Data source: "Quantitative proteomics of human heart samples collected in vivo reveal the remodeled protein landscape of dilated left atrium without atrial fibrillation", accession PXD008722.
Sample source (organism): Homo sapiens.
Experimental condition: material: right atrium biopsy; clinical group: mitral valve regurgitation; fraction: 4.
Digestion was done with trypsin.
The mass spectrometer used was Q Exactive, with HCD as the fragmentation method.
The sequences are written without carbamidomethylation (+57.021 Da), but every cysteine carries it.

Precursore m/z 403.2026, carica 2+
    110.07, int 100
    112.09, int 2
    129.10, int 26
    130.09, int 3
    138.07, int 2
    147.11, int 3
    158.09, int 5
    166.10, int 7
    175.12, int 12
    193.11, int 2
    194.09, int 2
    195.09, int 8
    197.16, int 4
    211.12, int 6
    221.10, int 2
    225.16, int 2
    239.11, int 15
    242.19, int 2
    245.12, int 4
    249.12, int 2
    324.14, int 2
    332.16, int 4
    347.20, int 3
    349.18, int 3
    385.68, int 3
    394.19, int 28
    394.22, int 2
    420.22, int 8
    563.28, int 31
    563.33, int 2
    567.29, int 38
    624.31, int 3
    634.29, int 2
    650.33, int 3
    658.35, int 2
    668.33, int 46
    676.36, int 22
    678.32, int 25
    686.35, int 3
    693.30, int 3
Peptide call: HTFASSR
Conf.: very strong, 99%
Molecular formula: C34H52N12O11 | Mass error: +3.5 ppm | Cleavages seen: 5 of 6 | Source protein: Fibronectin type III and SPRY domain-containing protein 2 (FSD2, A1L4K1) | Protein's organism: Homo sapiens | Measured neutral mass: 804.391 Da
Peak identities:
    110.07, int 100 <immonium H>
    112.09, int 2 <immonium R-NH3>
    129.10, int 26 <unassigned>
    130.09, int 3 <unassigned>
    138.07, int 2 <unassigned>
    147.11, int 3 <unassigned>
    158.09, int 5 <y1-NH3>
    166.10, int 7 <unassigned>
    175.12, int 12 <y1>
    193.11, int 2 <unassigned>
    194.09, int 2 <unassigned>
    195.09, int 8 <unassigned>
    197.16, int 4 <unassigned>
    211.12, int 6 <a2>
    221.10, int 2 <b2-H2O>
    225.16, int 2 <unassigned>
    239.11, int 15 <b2>
    242.19, int 2 <unassigned>
    245.12, int 4 <y2-NH3>
    249.12, int 2 <int TF>
    324.14, int 2 <unassigned>
    332.16, int 4 <y3-NH3>
    347.20, int 3 <unassigned>
    349.18, int 3 <y3>
    385.68, int 3 <unassigned>
    394.19, int 28 <parent-H2O++>
    394.22, int 2 <unassigned>
    420.22, int 8 <y4>
    563.28, int 31 <unassigned>
    563.33, int 2 <unassigned>
    567.29, int 38 <y5>
    624.31, int 3 <unassigned>
    634.29, int 2 <unassigned>
    650.33, int 3 <y6-H2O>
    658.35, int 2 <unassigned>
    668.33, int 46 <y6>
    676.36, int 22 <unassigned>
    678.32, int 25 <unassigned>
    686.35, int 3 <unassigned>
    693.30, int 3 <unassigned>